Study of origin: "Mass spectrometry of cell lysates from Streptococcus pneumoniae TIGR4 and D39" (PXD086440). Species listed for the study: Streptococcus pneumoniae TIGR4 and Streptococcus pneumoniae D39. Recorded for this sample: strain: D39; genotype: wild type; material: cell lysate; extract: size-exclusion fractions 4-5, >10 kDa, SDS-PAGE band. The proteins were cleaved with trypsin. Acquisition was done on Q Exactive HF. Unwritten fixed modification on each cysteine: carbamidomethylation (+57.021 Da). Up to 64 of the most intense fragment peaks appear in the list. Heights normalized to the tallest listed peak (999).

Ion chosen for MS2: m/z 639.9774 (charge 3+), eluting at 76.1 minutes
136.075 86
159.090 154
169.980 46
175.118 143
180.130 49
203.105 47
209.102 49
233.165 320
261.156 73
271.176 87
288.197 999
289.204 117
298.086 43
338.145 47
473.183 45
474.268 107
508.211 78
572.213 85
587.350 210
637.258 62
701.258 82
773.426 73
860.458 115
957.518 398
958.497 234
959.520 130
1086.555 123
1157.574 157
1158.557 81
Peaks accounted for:
175.12 → y1
288.20 → y2
474.27 → y4
587.35 → y5
773.43 → y6
860.46 → y7
957.52 → y8
1086.56 → y9
1157.57 → y10
261.16 → b2
271.18 → y2-NH3
233.17 → a2
209.10 → HA internal
338.15 → HAE internal
159.09 → immonium W
Putative IDs: {"LFSEM(+15.99)HAEPSWLADLR": "high"}
Modifications: oxidation on M5
Molecular formula: C86H128N22O26S
Calculated mass: 1916.9091 Da
Error: +0.7 ppm
Cleavages seen: 10 of 15
Order taken from the database: L1-F2, S3-H6, A13-D14